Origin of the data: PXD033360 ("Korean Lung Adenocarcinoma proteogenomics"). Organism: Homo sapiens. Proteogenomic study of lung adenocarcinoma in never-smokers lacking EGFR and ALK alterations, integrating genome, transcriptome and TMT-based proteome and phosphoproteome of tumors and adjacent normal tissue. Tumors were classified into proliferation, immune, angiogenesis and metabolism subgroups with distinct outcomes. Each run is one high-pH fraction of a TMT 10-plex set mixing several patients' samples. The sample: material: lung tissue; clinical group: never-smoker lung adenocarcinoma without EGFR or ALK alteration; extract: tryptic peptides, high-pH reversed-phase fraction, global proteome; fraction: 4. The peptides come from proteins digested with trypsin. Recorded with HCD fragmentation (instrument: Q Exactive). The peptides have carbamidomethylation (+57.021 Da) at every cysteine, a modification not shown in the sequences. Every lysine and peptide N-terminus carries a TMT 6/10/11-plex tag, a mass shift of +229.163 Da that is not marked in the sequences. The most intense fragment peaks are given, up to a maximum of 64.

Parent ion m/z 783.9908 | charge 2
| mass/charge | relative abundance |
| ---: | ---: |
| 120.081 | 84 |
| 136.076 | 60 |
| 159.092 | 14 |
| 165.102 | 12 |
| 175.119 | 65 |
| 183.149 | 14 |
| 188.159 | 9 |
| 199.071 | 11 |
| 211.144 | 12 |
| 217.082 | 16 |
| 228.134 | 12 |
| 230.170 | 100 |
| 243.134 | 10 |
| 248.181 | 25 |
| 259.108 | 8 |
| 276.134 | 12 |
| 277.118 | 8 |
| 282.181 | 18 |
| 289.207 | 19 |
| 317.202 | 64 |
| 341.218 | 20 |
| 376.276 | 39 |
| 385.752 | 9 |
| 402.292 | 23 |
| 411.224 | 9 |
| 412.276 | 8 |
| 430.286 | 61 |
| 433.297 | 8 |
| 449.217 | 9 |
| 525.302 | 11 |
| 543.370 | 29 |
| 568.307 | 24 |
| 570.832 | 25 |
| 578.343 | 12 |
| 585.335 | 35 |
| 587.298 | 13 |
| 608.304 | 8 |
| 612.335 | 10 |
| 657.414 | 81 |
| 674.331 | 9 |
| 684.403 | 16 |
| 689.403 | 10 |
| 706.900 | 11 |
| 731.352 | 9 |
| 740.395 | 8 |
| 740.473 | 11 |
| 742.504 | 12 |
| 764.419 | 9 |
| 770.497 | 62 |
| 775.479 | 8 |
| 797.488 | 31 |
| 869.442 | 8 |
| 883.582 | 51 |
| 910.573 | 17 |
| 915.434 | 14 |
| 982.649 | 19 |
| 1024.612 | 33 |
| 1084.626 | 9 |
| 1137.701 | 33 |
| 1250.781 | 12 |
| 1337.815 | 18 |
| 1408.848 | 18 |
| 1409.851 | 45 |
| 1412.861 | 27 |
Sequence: SIINIIVPLAER (confidence 99%)
Calculated monoisotopic mass: 1565.9708 Da | Explained intensity: 59% | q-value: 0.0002 | Protein match: Chondroitin sulfate N-acetylgalactosaminyltransferase 2 (CSGALNACT2, Q8N6G5) | Location: 270-281 | Organism: Homo sapiens | Stretches of unproven order: P8-E11
Peak annotations:
| m/z | ion |
|---|---|
| 175.119 | y(1) |
| 183.149 | internal-PL-CO |
| 211.144 | internal-PL |
| 228.134 | internal-IN |
| 230.170 | cleaved tag |
| 282.181 | internal-PLA |
| 289.207 | a(1) |
| 317.202 | b(1) |
| 341.218 | internal-IIN |
| 402.292 | a(2) |
| 411.224 | internal-PLAE |
| 412.276 | b(2)-H2O |
| 430.286 | b(2) |
| 543.370 | b(3) |
| 568.307 | y(5)-NH3 |
| 585.335 | y(5) |
| 657.414 | b(4) |
| 684.403 | y(6) |
| 742.504 | a(5) |
| 770.497 | b(5) |
| 775.479 | precursor-NH3(2+) |
| 797.488 | y(7) |
| 883.582 | b(6) |
| 910.573 | y(8) |
| 982.649 | b(7) |
| 1024.612 | y(9) |
| 1137.701 | y(10) |
| 1250.781 | y(11) |